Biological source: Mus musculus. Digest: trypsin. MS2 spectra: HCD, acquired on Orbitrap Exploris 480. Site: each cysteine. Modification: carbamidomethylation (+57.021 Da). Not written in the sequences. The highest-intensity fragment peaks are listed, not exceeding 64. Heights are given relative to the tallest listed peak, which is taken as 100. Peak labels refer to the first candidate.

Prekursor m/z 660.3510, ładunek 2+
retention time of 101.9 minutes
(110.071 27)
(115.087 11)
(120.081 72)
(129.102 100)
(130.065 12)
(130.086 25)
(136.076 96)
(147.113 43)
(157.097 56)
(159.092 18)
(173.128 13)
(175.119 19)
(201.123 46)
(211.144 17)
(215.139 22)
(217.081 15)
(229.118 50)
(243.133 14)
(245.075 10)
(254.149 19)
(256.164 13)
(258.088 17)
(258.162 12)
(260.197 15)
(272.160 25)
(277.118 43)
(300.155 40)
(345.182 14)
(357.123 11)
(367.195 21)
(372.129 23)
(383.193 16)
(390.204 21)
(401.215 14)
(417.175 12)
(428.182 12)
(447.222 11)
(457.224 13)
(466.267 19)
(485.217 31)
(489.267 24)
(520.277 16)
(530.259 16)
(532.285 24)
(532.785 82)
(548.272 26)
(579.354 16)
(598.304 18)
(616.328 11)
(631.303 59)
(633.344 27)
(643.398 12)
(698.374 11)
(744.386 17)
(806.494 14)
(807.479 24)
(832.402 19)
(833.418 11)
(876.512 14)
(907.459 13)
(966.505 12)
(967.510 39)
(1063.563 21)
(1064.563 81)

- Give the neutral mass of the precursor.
  Applying (m/z − 1.00728) × 2 yields 1318.687 Da.

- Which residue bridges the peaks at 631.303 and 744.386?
  Difference 113.083, in line with leucine or isoleucine (L/I) (residue mass 113.084).

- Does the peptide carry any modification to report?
  No modifications to list.

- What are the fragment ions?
  147.11 → y(1)
447.22 → y(4)
631.30 → y(6)
744.39 → y(7)
907.46 → y(8)
229.12 → b(2)
300.16 → b(3)
129.10 → y(1)-H2O
130.09 → y(1)-NH3
201.12 → a(2)
272.16 → a(3)
136.08 → Imm-Y

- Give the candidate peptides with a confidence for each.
  DLALYLPSQDGK
Posterior probability: 0.90
Other candidates: none
Apparently also in the isolation window: GVVPCNILVGYK, charge 2, m/z 659.86; its peaks: b(2) 157.10, b(3) 256.16, y(3) 367.20, y(4) 466.27, y(5) 579.35, y(8) 966.51, y(9) 1063.56